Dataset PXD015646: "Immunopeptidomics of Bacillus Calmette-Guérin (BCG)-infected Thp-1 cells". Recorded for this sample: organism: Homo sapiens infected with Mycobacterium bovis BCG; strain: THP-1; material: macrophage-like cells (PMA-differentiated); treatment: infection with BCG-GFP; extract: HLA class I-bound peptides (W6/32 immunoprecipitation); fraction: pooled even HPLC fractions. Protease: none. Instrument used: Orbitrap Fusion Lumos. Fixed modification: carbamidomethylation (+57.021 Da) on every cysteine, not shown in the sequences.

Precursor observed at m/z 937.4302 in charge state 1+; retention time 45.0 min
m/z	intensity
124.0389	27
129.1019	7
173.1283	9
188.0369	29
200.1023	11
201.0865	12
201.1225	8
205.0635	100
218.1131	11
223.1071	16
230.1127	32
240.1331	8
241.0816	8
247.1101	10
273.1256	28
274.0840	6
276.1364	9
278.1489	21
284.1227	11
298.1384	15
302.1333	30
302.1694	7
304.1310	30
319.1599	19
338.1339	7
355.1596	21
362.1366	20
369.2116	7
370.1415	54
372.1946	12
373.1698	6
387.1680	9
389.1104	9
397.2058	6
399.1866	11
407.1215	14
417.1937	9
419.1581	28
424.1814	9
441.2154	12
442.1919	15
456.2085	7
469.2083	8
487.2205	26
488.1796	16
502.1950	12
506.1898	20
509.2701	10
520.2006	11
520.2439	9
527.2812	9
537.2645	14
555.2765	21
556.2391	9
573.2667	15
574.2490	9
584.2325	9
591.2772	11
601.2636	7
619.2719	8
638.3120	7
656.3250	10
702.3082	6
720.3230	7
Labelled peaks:
- y2, 218.1131
- y3, 319.1599
- b2, 205.0635
- b3, 304.1310
- b4, 419.1581
- b5, 506.1898
- b6, 619.2719
- b7, 720.3230
- y2-H2O, 200.1023
- b3-CH4SO, 240.1331
- b4-CH4SO, 355.1596
- b5-CH4SO, 442.1919
- b5-H2O, 488.1796
- b6-CH4SO, 555.2765
- b6-H2O, 601.2636
- b7-CH4SO, 656.3250
- b7-H2O, 702.3082
- a3, 276.1364
- a6, 591.2772
- internal VDS-H2O, 284.1227
- internal VDS, 302.1333
- internal SIT, 302.1694
- internal M[Oxidation]VD, 362.1366
- internal DSIT, 417.1937
ID: GM[Oxidation]VDSITQA - 99%
PTMs: oxidation on M2
Elemental formula: C37H64N10O16S
Error: +0.7 ppm
Share of listed intensity explained: 45%
Measured neutral mass: 936.423 Da
Residues the ladder does not order: G1-M2, Q8-A9